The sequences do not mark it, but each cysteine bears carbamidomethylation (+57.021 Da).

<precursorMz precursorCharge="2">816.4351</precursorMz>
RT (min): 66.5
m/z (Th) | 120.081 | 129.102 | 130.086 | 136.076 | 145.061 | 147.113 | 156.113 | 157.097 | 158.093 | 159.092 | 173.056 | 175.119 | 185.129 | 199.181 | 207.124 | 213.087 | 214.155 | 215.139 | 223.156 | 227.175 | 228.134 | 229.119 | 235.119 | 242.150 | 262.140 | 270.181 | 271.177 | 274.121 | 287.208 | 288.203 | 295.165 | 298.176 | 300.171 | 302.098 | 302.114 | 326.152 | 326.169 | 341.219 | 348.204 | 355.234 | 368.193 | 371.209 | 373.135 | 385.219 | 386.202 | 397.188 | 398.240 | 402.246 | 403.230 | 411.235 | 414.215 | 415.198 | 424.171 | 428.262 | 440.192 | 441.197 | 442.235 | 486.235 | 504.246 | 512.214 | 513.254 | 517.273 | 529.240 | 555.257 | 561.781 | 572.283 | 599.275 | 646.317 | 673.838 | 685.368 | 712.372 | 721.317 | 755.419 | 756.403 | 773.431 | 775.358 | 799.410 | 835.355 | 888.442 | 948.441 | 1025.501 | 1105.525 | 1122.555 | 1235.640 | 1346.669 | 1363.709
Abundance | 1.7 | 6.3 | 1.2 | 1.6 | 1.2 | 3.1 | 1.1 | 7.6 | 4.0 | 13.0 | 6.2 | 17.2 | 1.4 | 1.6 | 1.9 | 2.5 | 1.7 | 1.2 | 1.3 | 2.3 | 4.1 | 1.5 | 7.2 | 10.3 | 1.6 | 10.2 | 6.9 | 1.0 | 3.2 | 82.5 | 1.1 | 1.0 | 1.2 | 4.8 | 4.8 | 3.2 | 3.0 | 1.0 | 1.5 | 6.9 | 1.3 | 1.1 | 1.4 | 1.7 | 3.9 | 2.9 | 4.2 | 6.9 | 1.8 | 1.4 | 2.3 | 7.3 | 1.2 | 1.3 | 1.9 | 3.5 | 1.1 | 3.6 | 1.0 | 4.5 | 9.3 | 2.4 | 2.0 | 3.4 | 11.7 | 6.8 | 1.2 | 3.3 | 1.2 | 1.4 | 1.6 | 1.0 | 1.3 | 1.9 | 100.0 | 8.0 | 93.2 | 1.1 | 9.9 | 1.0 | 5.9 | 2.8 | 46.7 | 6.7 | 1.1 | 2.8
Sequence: (+42.01)-LLQLPHIEEDNLR (0.90)
Formula: C72H118N20O23
Theoretical neutral mass: 1630.8679 Da
Share of listed intensity explained: 39%
Bond coverage: 11 of 12
Source protein: Translocation protein SEC63 homolog (SEC63, Q9UGP8)
Species: Homo sapiens
Observed mass: 1630.856 Da
Order taken from the database: L1-L2
Fragment annotation: y2 288.20, y9 1122.56, y1 175.12, y9^2 561.78, y7 888.44, y8^2 513.25, y6 775.36, int LQL 355.23, y3 402.25, y2-NH3 271.18, y10 1235.64, y8 1025.50, y1-NH3 158.09, y5 646.32, y9-NH3 1105.53, y11 1363.71, y4 517.27, y3-NH3 385.22, int LPH 348.20, y11-NH3^2 673.84, y11-NH3 1346.67, int PHIEED 721.32, y8-H2O^2 504.25

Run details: Sample source (organism): Homo sapiens. Conditions of this sample: clinical group: histologically normal; time: adult; material: CD4+ T cells; extract: basic reversed-phase peptide fractionation; method: basic reversed-phase fractionation, LTQ Orbitrap Elite; fraction: 21. Acquired with HCD fragmentation.